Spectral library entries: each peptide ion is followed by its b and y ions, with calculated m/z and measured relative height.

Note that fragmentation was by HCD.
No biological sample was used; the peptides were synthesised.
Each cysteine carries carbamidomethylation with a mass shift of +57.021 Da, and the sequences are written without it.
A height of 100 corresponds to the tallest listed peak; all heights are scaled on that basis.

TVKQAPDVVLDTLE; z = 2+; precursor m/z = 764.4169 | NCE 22
* 1380.773|2 [b13]
* 1327.710|8 [y12]
* 1267.689|17 [b12]
* 1199.615|5 [y11]
* 1166.642|20 [b11]
* 1071.557|4 [y10]
* 1051.615|28 [b10]
* 1000.520|31 [y9]
* 938.531|43 [b9]
* 839.462|36 [b8]
* 788.440|2 [y7]
* 740.394|8 [b7]
* 690.890|39 [b13^2]
* 689.372|23 [y6]
* 664.359|11 [y12^2]
* 634.348|100 [b12^2]
* 590.303|33 [y5]
* 583.824|26 [b11^2]
* 528.314|47 [b5]
* 526.311|14 [b10^2]
* 477.219|22 [y4]
* 469.769|12 [b9^2]
* 457.277|9 [b4]
* 420.235|3 [b8^2]
* 362.192|19 [y3]
* 329.218|6 [b3]
* 261.145|37 [y2]
* 201.123|11 [b2]
* 148.060|7 [y1]

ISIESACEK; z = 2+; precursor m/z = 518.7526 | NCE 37
* 923.414|75 [y8]
* 836.382|46 [y7]
* 723.298|95 [y6]
* 594.255|100 [y5]
* 507.223|32 [y4]
* 436.186|68 [y3]
* 276.155|18 [y2]
* 201.123|55 [b2]
* 147.113|9 [y1]

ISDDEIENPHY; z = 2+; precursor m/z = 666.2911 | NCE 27
* 1218.491|66 [y10]
* 1131.459|50 [y9]
* 1016.432|21 [y8]
* 916.389|2 [b8]
* 901.405|19 [y7]
* 802.346|3 [b7]
* 772.362|45 [y6]
* 673.304|6 [b6]
* 659.278|67 [y5]
* 609.749|3 [y10^2]
* 575.754|2 [b10^2]
* 560.220|31 [b5]
* 530.236|28 [y4]
* 508.720|1 [y8^2]
* 431.177|20 [b4]
* 416.193|100 [y3]
* 319.140|47 [y2]
* 316.150|13 [b3]
* 201.123|60 [b2]
* 182.081|2 [y1]

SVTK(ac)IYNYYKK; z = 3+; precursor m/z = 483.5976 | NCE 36
* 1161.630|5 [y8]
* 991.525|94 [y7]
* 878.441|100 [y6]
* 715.377|44 [y5]
* 631.843|4 [y9^2]
* 601.334|50 [y4]
* 581.319|14 [y8^2]
* 458.261|4 [b4]
* 439.724|3 [y6^2]
* 438.271|56 [y3]
* 288.155|2 [b3]
* 275.208|59 [y2]
* 187.108|61 [b2]
* 147.113|33 [y1]

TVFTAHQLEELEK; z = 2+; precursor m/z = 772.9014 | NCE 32
* 1398.690|13 [b12]
* 1344.679|45 [y11]
* 1269.647|16 [b11]
* 1197.611|43 [y10]
* 1156.563|40 [b10]
* 1096.563|34 [y9]
* 1027.521|18 [b9]
* 1025.526|63 [y8]
* 898.478|12 [b8]
* 888.467|32 [y7]
* 785.394|22 [b7]
* 760.409|29 [y6]
* 722.378|14 [y12^2]
* 672.843|100 [y11^2]
* 657.336|11 [b6]
* 647.325|15 [y5]
* 599.309|26 [y10^2]
* 578.785|3 [b10^2]
* 548.785|17 [y9^2]
* 520.277|4 [b5]
* 518.282|16 [y4]
* 513.267|27 [y8^2]
* 449.239|7 [b4]
* 389.239|18 [y3]
* 348.192|19 [b3]
* 276.155|24 [y2]
* 201.123|72 [b2]
* 147.113|34 [y1]

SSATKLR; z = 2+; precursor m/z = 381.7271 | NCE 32
* 675.415|23 [y6]
* 588.383|98 [y5]
* 517.346|100 [y4]
* 416.298|50 [y3]
* 347.156|2 [b4]
* 338.211|33 [y6^2]
* 294.695|25 [y5^2]
* 288.203|28 [y2]
* 259.176|18 [y4^2]
* 246.108|2 [b3]
* 175.119|66 [y1]
* 175.071|30 [b2]

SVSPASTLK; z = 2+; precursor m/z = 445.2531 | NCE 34
* 703.398|100 [y7]
* 616.366|52 [y6]
* 519.314|28 [y5]
* 448.277|24 [y4]
* 361.245|11 [y3]
* 352.203|7 [y7^2]
* 308.687|43 [y6^2]
* 274.140|11 [b3]
* 260.197|9 [y2]
* 187.108|54 [b2]
* 147.113|13 [y1]

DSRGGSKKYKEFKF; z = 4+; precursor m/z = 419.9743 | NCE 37
* 989.545|2 [y7]
* 979.496|3 [b9]
* 861.451|7 [y6]
* 816.432|8 [b8]
* 698.387|10 [y5]
* 692.354|5 [b12^2]
* 688.337|28 [b7]
* 659.861|2 [y11^2]
* 618.820|6 [b11^2]
* 570.292|10 [y4]
* 560.242|19 [b6]
* 554.299|8 [b10^2]
* 504.604|5 [b13^3]
* 495.276|8 [y7^2]
* 492.277|3 [y12^3]
* 490.251|16 [b9^2]
* 473.210|22 [b5]
* 441.250|21 [y3]
* 440.243|5 [y11^3]
* 431.229|6 [y6^2]
* 416.189|3 [b4]
* 412.883|4 [b11^3]
* 408.720|17 [b8^2]
* 369.868|11 [b10^3]
* 359.167|15 [b3]
* 349.697|3 [y5^2]
* 344.672|2 [b7^2]
* 294.181|61 [y2]
* 208.598|1 [b4^2]
* 203.066|4 [b2]
* 180.087|3 [b3^2]
* 166.086|100 [y1]

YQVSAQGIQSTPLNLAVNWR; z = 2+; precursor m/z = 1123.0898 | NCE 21
* 1568.854|33 [y14]
* 1398.749|50 [y12]
* 1270.690|33 [y11]
* 1163.569|33 [b11]
* 1082.611|100 [y9]
* 977.529|17 [y18^2]
* 847.431|33 [b8]
* 677.325|17 [b6]
* 645.347|33 [y5]
* 574.310|17 [y4]
* 475.241|50 [y3]
* 175.119|17 [y1]

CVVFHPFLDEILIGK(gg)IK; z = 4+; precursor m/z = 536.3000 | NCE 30
* 1357.661|9 [b11]
* 1244.577|38 [b10]
* 1115.534|6 [b9]
* 1000.507|5 [b8]
* 887.423|6 [b7]
* 785.524|17 [y6]
* 701.919|4 [y11^2]
* 679.334|5 [b11^2]
* 672.440|66 [y5]
* 643.302|8 [b5]
* 622.792|61 [b10^2]
* 559.356|100 [y4]
* 558.271|19 [b9^2]
* 502.335|11 [y3]
* 500.757|4 [b8^2]
* 359.175|5 [b3]
* 336.724|11 [y5^2]
* 260.197|8 [y2]
* 260.106|14 [b2]
* 147.113|5 [y1]